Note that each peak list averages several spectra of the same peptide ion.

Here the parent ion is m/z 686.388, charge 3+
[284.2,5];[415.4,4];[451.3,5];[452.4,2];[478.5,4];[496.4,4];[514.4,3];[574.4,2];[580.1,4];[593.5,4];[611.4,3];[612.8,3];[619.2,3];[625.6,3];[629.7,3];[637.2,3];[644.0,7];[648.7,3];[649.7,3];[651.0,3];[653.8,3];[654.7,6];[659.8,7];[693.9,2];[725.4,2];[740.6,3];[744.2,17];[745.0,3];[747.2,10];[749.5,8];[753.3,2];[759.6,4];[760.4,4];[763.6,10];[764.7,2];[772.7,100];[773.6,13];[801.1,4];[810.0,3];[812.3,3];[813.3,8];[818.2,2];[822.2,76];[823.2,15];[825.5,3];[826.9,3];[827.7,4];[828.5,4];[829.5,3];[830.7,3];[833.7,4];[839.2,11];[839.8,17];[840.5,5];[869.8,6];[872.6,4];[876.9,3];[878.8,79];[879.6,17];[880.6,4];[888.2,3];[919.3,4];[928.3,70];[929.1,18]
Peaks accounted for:
mz,ion
744.2,y13++
772.7,y14++
822.2,y15++
878.8,y16++
928.3,y17++
415.4,b4
514.4,b5
872.6,b9
763.6,y14-H2O++
Sequence: TTVIVGTVTDDERLLTVPK [firm]
Chemical formula: C90H157N23O31
Theoretical neutral mass: 2056.1416 Da
Intensity explained: 56%
Backbone bonds with an ion: 6 of 18
Source protein: Large ribosomal subunit protein eL18B (rpl1802, Q8TFH1)
Position in protein: 81-99
Organism: Schizosaccharomyces pombe
Residues whose order the peaks leave open: T7-T9, D10-K19

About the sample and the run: The sample comes from Schizosaccharomyces pombe. MS/MS fragmentation: CID. MS2 resolution: low (0.5 m/z tolerance).